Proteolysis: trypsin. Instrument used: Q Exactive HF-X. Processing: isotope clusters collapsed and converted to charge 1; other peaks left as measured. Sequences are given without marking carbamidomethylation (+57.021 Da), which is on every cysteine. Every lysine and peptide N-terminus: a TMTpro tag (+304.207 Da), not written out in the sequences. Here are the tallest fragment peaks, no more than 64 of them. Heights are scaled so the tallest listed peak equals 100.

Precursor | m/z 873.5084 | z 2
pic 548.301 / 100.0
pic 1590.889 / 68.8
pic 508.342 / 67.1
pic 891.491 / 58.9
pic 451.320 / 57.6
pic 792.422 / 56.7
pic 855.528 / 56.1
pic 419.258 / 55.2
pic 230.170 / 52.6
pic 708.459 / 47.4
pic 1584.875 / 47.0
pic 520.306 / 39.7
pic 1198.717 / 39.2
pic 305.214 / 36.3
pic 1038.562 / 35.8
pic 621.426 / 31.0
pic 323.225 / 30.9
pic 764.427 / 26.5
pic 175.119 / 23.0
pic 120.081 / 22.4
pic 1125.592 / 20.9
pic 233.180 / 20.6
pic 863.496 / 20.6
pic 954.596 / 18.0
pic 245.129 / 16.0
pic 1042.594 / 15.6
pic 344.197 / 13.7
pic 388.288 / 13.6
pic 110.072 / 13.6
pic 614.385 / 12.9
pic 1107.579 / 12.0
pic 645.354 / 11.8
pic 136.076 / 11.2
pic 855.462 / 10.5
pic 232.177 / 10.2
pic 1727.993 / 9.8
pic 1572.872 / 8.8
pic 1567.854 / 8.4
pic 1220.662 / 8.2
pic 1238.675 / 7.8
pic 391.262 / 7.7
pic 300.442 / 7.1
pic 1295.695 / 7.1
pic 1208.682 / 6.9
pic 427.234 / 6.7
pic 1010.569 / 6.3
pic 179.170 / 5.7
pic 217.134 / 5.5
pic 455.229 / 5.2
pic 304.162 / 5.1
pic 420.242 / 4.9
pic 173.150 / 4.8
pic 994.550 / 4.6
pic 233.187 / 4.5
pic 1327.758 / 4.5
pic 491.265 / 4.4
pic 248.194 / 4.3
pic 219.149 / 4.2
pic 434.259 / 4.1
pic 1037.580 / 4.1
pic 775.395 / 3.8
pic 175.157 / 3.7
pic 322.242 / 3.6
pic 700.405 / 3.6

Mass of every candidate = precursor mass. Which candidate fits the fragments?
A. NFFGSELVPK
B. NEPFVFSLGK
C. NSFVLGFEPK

B. The matched b and y ions number 4 for A, 17 for B and 4 for C.

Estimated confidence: high
Annotation: b2 = 548.301; y2 = 508.342; b5 = 891.491; y1 = 451.320; b4 = 792.422; y5 = 855.528; b1 = 419.258; y4 = 708.459; a2 = 520.306; y8 = 1198.717; cleaved tag = 305.214; b6 = 1038.562; y3 = 621.426; a4 = 764.427; imm. F = 120.081; b7 = 1125.592; a5 = 863.496; y6 = 954.596; internal PF = 245.129; internal PFV = 344.197; b7-H2O = 1107.579; b3 = 645.354; b8-H2O = 1220.662; b8 = 1238.675; a1 = 391.262; b9 = 1295.695; a6 = 1010.569; internal PF-CO = 217.134; y9 = 1327.758; internal PFVF = 491.265; b4-NH3 = 775.395